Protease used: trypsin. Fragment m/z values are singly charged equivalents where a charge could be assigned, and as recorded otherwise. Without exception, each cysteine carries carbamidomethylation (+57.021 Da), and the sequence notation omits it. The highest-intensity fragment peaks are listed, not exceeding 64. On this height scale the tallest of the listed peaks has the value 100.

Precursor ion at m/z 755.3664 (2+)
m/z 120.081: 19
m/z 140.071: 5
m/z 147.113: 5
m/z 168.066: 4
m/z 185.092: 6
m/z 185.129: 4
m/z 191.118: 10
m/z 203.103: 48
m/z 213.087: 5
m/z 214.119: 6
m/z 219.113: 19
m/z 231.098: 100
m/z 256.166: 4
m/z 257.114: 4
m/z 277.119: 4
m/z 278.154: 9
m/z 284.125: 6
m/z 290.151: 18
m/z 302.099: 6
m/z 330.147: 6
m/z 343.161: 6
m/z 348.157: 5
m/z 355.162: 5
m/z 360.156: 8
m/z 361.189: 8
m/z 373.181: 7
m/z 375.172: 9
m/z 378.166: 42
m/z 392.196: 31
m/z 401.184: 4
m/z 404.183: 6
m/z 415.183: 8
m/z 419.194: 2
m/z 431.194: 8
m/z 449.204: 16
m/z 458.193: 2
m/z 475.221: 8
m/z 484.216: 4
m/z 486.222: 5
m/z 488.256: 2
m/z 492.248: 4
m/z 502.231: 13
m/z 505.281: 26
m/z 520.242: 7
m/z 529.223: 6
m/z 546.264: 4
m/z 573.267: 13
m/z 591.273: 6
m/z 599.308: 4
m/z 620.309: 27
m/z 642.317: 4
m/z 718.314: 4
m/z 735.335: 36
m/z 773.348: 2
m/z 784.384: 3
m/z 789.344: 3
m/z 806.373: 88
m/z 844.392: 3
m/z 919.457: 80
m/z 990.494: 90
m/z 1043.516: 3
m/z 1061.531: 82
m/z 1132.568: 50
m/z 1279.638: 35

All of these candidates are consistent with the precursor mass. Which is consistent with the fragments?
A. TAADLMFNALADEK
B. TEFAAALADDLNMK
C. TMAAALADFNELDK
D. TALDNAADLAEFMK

Best fit: B
Matched b and y ions per candidate: 1 for A, 17 for B, 2 for C and 2 for D.

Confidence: high, 99%
Explained peaks: 120.081 -> imm. F; 147.113 -> y1; 185.129 -> int. AL; 191.118 -> int. FA-CO; 203.103 -> a2; 213.087 -> b2-H2O; 214.119 -> int. AAA; 219.113 -> int. FA; 231.098 -> b2; 256.166 -> int. AAL; 277.119 -> int. EF; 278.154 -> y2; 290.151 -> int. FAA; 302.099 -> int. ADD; 330.147 -> int. EFA-H2O; 343.161 -> int. DLN; 348.157 -> int. EFA; 360.156 -> b3-H2O; 361.189 -> int. FAAA; 375.172 -> y3-NH3; 378.166 -> b3; 392.196 -> y3; 415.183 -> int. LADD; 419.194 -> int. EFAA; 431.194 -> b4-H2O; 449.204 -> b4; 488.256 -> y4-NH3; 492.248 -> a5; 502.231 -> b5-H2O; 505.281 -> y4; 520.242 -> b5; 573.267 -> b6-H2O; 591.273 -> b6; 620.309 -> y5; 718.314 -> y6-NH3; 735.335 -> y6; 789.344 -> y7-NH3; 806.373 -> y7; 919.457 -> y8; 990.494 -> y9; 1043.516 -> y10-H2O; 1061.531 -> y10; 1132.568 -> y11; 1279.638 -> y12